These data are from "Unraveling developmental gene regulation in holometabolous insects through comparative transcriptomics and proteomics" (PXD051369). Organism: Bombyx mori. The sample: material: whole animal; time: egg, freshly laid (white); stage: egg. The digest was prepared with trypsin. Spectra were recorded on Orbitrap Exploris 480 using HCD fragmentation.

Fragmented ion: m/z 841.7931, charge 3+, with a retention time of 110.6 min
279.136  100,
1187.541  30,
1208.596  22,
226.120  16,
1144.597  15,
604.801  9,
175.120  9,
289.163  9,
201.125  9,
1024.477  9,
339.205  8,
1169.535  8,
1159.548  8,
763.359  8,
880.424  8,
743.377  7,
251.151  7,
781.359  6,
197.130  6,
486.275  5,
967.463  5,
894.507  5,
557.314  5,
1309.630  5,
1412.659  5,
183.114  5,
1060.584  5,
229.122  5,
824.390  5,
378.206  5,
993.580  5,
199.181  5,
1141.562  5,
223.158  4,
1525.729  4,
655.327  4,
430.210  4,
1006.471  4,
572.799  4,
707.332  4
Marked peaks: 251.151 b2 +HL, 894.507 b9, 993.580 b10 +V, 223.158 a2
Call: HLISVSLSGVINYLDVDNPDKPK [about even, 60%]
Precursor neutral mass: 2522.357 Da